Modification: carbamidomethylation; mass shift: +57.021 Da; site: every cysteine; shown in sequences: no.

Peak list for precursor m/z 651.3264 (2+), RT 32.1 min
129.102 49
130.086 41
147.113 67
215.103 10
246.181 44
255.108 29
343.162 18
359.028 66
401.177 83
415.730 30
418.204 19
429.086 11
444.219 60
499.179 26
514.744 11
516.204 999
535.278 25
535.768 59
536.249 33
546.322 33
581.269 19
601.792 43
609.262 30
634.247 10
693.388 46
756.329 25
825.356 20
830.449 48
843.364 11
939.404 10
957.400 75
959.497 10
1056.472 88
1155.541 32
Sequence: VDQEHFSNVVK
How sure: 99%
PTMs: none; Chemical formula: C57H88N16O19; Calculated mass: 1300.6412 Da; Precursor mass error: -2.2 ppm; Matched intensity: 38%
Labelled peaks: {"y1-H2O": 129.102, "y1-NH3": 130.086, "y1": 147.113, "b2": 215.103, "y2": 246.181, "b3": 343.162, "y7^2": 415.730, "y9-H2O^2": 535.278, "y9-NH3^2": 535.768, "y5": 546.322, "a5": 581.269, "y10^2": 601.792, "b5": 609.262, "y6": 693.388, "b6": 756.329, "b7-H2O": 825.356, "y7": 830.449, "b7": 843.364, "b8-H2O": 939.404, "b8": 957.400, "y8": 959.497, "b9": 1056.472, "b10": 1155.541}

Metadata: The sample material stems from Homo sapiens. Tandem mass spectra were obtained by HCD.